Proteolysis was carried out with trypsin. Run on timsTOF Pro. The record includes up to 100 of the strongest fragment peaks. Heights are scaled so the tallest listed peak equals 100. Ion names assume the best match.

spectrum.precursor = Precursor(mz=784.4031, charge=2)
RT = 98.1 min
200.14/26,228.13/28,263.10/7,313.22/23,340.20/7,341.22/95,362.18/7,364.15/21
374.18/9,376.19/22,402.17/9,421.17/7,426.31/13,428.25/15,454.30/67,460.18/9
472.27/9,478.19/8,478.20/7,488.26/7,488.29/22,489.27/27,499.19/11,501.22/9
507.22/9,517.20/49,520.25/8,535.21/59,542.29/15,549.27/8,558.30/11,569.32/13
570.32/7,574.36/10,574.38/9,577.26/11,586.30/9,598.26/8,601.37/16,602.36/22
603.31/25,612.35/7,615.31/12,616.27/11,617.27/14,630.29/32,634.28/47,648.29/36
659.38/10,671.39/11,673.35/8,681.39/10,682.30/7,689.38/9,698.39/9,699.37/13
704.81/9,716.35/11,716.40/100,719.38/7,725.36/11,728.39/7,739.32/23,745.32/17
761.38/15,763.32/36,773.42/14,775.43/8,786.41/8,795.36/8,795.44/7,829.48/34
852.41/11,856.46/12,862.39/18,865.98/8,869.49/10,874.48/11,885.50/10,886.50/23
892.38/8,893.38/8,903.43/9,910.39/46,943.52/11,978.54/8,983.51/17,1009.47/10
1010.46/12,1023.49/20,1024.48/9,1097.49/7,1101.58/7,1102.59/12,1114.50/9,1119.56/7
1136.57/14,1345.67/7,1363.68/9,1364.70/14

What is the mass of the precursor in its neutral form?
It comes to 1566.792 Da, via (m/z − 1.00728) × 2.

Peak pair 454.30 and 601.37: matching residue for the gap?
It works out to 147.07, which fits phenylalanine (F) (residue mass 147.07).

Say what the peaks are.
682.30 -> y7, 739.32 -> y8 +G, 852.41 -> y9 +L, 1114.50 -> y11 +FD, 228.13 -> b2 +NI, 341.22 -> b3 +L, 454.30 -> b4 +I, 601.37 -> b5 +F, 716.40 -> b6 +D, 829.48 -> b7 +L, 886.50 -> b8 +G, 943.52 -> b9 +G, 1101.58 -> b11 +GT, 1363.68 -> b13 +FD, 698.39 -> b6-H2O, 699.37 -> b6-NH3, 869.49 -> b8-NH3, 983.51 -> b10-NH3, 1345.67 -> b13-H2O, 200.14 -> a2, 313.22 -> a3, 426.31 -> a4, 364.15 -> TFD internal, 376.19 -> IFD internal, 421.17 -> GTFD internal, 489.27 -> LIFD internal

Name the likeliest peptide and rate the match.
NILIFDLGGGTFDVS (99%)

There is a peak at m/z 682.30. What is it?
m/z: 682.30 | Ion: y7 | Description: the last 7 residues (GGTFDVS), charge 1+

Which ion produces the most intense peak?
mz=716.40; ion=b6; description=the first 6 residues (NILIFD), charge 1+

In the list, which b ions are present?
b2, b3, b4, b5, b6, b7, b8, b9, b11 and b13.

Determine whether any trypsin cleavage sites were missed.
No missed cleavages.